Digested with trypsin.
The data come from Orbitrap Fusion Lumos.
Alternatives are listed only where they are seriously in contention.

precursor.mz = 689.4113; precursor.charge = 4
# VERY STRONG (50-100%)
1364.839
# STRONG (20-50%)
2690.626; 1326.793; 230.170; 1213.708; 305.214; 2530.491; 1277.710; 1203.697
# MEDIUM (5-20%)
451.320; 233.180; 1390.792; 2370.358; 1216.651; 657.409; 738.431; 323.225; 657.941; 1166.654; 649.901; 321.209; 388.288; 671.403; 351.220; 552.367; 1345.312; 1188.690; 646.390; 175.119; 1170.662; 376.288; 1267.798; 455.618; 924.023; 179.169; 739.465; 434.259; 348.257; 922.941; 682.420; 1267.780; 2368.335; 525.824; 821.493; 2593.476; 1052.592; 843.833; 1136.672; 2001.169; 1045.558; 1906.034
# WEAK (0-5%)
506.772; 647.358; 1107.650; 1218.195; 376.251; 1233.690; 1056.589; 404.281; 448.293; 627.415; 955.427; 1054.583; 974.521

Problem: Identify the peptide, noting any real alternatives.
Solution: {"[+304.2071]-EM[+15.9949]K[+304.2071]TYIPPK[+304.2071]GETK[+304.2071]": "confident"}

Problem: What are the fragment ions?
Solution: 305.214 cleaved tag, 434.259 b1+, 451.320 y1+, 455.618 y7+++, 552.367 y2+, 627.415 internal PPK[+304.2071], 738.431 y4+, 739.465 y8++, 1213.708 b5-CH4SO+, 1267.780 y6+, 1277.710 b5+, 1326.793 b6-CH4SO+, 1364.839 y7+, 1390.792 b6+

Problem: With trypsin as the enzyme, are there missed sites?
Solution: 2 in total, after K3 and K9.

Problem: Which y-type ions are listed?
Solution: y1, y2, y4, y6, y7 and y8.